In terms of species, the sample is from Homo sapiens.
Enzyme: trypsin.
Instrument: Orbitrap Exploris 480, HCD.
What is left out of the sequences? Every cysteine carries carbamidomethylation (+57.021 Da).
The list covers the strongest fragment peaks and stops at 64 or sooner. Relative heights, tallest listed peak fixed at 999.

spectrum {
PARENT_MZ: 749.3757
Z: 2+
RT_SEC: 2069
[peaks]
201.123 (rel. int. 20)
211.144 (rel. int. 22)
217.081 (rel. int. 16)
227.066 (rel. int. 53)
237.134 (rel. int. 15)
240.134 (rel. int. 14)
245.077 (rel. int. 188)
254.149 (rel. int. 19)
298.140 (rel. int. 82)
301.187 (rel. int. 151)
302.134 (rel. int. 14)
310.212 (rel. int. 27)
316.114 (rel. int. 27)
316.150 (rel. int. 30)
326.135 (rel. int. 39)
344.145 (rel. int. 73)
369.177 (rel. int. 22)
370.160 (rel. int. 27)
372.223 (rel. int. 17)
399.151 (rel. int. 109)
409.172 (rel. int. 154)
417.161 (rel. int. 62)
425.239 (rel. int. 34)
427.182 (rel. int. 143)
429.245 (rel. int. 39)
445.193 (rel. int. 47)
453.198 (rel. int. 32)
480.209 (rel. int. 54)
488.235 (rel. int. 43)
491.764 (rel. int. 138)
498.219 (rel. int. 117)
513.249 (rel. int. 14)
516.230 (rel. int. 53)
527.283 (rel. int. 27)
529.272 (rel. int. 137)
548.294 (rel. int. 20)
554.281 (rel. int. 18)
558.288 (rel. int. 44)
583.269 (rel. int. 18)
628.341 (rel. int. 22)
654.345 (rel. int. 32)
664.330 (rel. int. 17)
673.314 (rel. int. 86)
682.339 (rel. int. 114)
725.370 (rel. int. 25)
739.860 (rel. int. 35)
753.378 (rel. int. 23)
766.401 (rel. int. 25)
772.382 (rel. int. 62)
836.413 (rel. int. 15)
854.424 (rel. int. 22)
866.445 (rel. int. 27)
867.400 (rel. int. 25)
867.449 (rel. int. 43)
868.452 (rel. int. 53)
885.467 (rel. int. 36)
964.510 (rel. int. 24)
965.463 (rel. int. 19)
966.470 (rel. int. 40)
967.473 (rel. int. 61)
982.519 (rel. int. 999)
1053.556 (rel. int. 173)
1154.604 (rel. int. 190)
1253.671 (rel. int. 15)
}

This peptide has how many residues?
A total of 15 residues.

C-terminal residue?
The residue is lysine (K).

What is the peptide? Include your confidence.
EDVTAPLVDEGAPGK, 0.99

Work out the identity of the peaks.
201.123: internal-VT
211.144: internal-PL
217.081: a2
227.066: b2-18
245.077: b2
301.187: y3
310.212: internal-PLV
316.150: a3
326.135: b3-18
344.145: b3
372.223: y4
425.239: internal-PLVD
427.182: b4-18
429.245: y5
445.193: b4
488.235: a5
491.764: y10^2
498.219: b5-18
516.230: b5
527.283: y11^2
554.281: internal-PLVDE
558.288: y6
673.314: y7
772.382: y8
867.449: y9-18
885.467: y9
964.510: y10-18
982.519: y10
1053.556: y11
1154.604: y12
1253.671: y13

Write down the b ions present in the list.
b2, b3, b4 and b5.

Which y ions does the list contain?
y3, y4, y5, y6, y7, y8, y9, y10, y11, y12 and y13.